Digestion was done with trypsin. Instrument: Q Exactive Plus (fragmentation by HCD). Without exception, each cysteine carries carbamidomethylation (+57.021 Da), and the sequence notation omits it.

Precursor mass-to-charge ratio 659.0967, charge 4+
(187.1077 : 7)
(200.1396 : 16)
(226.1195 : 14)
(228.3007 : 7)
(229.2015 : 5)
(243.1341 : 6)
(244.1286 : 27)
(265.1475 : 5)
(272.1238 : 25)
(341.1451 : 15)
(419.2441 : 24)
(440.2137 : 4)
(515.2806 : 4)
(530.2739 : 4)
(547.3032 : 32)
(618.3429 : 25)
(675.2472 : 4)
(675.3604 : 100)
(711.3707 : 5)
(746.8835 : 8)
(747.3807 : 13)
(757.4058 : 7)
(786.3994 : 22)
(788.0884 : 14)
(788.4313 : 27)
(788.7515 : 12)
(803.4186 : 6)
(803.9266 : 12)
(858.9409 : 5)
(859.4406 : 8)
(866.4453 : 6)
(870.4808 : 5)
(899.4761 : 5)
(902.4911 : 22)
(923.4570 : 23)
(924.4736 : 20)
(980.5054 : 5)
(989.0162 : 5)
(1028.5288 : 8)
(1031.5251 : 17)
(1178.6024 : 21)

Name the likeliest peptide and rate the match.
DGVSVAKEIELADKFENLGAQMIR
Reliability: 99%

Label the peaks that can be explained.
{"187.1077": "int. VS", "200.1396": "int. AK", "243.1341": "int. EI", "244.1286": "a3", "272.1238": "b3", "341.1451": "b4-H2O", "419.2441": "y3", "440.2137": "b5-H2O", "530.2739": "y4-NH3", "547.3032": "y4", "618.3429": "y5", "675.3604": "y6", "711.3707": "y12^2", "746.8835": "y13^2", "747.3807": "y13^2 isotope", "786.3994": "b8", "788.0884": "y21^3", "803.4186": "y14^2", "803.9266": "y14^2 isotope", "858.9409": "y15-H2O^2", "859.4406": "y15-NH3^2", "866.4453": "b16^2", "899.4761": "b9", "902.4911": "y8", "923.4570": "b17^2", "980.5054": "y17-NH3^2", "989.0162": "y17^2", "1028.5288": "b10", "1031.5251": "y9", "1178.6024": "y10"}

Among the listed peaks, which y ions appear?
y3, y4, y5, y6, y8, y9, y10, y12, y13, y14, y17 and y21.

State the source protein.
Chaperonin GroEL (groEL, B8H163), residues 52 to 75.